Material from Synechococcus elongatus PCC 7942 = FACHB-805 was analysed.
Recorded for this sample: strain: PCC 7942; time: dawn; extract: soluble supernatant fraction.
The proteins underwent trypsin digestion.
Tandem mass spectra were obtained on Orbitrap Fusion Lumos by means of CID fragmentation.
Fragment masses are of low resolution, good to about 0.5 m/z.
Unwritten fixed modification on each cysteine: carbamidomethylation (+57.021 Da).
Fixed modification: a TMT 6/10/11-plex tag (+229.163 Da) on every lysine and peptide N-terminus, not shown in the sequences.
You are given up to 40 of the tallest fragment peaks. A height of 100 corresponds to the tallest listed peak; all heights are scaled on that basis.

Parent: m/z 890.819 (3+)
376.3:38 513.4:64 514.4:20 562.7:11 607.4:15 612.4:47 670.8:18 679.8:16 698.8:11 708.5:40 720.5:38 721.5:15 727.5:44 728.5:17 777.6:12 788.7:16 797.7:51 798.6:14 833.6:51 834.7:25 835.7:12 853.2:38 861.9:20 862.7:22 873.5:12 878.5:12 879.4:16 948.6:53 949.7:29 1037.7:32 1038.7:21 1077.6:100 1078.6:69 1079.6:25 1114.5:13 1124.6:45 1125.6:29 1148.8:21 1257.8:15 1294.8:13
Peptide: TLYLIDEPTTGLSFYDVHK
Estimated confidence: 0.99
Chemical formula: C119[13C]8H194N24[15N]2O36 | Calculated monoisotopic mass: 2669.4358 Da | Intensity explained: 81% | Bond coverage: 14 of 18 | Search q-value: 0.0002 | Protein: UvrABC system protein A (uvrA, Q31PZ0) | Position in protein: 908-926 | Observed mass: 2669.435 Da | Order not shown by the fragments: T1-L2, P8-T9, G11-L12, F14-Y15
Assigned peaks:
y1	376.3
y2	513.4
y2 isotope	514.4
b3	607.4
y3	612.4
y10(2+)	698.8
b11-H2O(2+)	708.5
b4	720.5
b4 isotope	721.5
y4	727.5
y4 isotope	728.5
y12-H2O(2+)	788.7
y12(2+)	797.7
b5	833.6
b5 isotope	834.7
y13(2+)	861.9
y5-NH3	873.5
b6	948.6
b6 isotope	949.7
y6	1037.7
y6 isotope	1038.7
b7	1077.6
b7 isotope	1078.6
y17(2+)	1114.5
y7	1124.6
y7 isotope	1125.6
b9-H2O	1257.8
y9	1294.8